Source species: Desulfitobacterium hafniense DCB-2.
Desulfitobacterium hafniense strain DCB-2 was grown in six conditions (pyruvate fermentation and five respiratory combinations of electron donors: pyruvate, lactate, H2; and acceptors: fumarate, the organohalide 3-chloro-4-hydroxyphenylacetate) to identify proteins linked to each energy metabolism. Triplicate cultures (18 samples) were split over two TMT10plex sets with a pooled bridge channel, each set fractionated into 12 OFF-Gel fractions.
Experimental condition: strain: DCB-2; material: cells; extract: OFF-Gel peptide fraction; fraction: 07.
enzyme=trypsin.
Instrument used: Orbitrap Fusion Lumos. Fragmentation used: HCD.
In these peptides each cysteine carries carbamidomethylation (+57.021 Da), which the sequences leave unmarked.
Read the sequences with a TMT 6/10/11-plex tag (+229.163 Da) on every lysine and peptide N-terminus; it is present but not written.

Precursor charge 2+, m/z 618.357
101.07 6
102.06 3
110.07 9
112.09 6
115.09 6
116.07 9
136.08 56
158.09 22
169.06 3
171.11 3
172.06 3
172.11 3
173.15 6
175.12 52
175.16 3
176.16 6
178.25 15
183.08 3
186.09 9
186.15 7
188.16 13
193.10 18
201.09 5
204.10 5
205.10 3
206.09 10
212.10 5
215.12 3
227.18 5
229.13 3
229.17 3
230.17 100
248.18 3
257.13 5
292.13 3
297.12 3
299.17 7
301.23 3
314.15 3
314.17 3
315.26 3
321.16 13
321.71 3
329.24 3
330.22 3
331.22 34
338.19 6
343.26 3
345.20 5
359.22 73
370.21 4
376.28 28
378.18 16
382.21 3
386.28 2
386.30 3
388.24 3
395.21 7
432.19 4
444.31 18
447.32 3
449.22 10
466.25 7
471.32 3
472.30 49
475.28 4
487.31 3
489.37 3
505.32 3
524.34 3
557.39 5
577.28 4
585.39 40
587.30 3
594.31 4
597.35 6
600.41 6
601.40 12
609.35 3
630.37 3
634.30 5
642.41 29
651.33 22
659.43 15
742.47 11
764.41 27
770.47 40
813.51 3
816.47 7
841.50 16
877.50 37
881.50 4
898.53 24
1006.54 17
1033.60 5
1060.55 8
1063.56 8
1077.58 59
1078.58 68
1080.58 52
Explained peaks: cleaved tag at 230.17, b1+ at 359.22, imm. Y at 136.08, y1+ at 175.12, b2+ at 472.30, b3+ at 585.39, b5+ at 770.47, y8+ at 877.50, a1+ at 331.22, b4+ at 642.41, y7+ at 764.41, b7+ at 898.53, y6+ at 651.33, y1-NH3+ at 158.09, a2+ at 444.31, b6+ at 841.50, y3-NH3+ at 378.18, y2-NH3+ at 321.16, a5+ at 742.47, y4-NH3+ at 449.22, int GQ at 186.09, y4+ at 466.25, int LGQ at 299.17, y3+ at 395.21, y2+ at 338.19, imm. Q at 101.07, imm. R-NH3 at 112.09, int GQA at 257.13, int IL at 227.18, a3+ at 557.39, y6-NH3+ at 634.30, b7-NH3+ at 881.50, int LGQA at 370.21, y5+ at 594.31, y5-NH3+ at 577.28, imm. E at 102.06, a6+ at 813.51, parent-H2O++ at 609.35, int LG at 171.11, int AGY at 292.13, int GQAG at 314.15
Peptide: EILGQAGYR (0.99)
Modified residues: only the fixed ones | Share of listed intensity explained: 61% | Cleavages seen: 8 of 8 | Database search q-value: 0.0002 | Source protein: Heme chaperone HemW (Dhaf_4306, B8FUP1) | Residues: 222-230 | Neutral mass: 1234.699 Da | Order not fixed by the main ion series: none